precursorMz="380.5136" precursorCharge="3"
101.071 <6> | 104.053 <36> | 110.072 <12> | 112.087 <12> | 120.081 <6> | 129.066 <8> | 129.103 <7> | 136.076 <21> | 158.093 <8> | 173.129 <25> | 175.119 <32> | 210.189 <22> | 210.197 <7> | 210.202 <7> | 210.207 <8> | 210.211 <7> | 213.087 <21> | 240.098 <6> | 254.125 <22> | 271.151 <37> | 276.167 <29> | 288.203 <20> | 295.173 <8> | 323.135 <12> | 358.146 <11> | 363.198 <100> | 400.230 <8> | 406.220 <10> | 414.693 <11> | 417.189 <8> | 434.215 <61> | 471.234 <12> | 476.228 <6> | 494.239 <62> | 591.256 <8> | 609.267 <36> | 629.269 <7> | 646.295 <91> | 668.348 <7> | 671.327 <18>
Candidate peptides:
* NRYPDMSTR: very high
Elemental formula: C46H74N16O16S | Explained intensity: 73% | Backbone bonds with an ion: 7 of 8 | Observed mass: 1138.519 Da | Residues whose order the peaks leave open: N1-R2
Interpreted peaks: 175.119 [y1 +R] | 276.167 [y2 +T] | 363.198 [y3 +S] | 494.239 [y4 +M] | 609.267 [y5 +D] | 271.151 [b2 +NR] | 434.215 [b3 +Y] | 646.295 [b5 +PD] | 158.093 [y1-NH3] | 476.228 [y4-H2O] | 591.256 [y5-H2O] | 254.125 [b2-NH3] | 417.189 [b3-NH3] | 629.269 [b5-NH3] | 406.220 [a3] | 213.087 [internal-PD] | 104.053 [immonium M] | 112.087 [immonium R-NH3] | 136.076 [immonium Y]

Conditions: The sample was prepared from Homo sapiens. Digested with trypsin. Fragmented by HCD.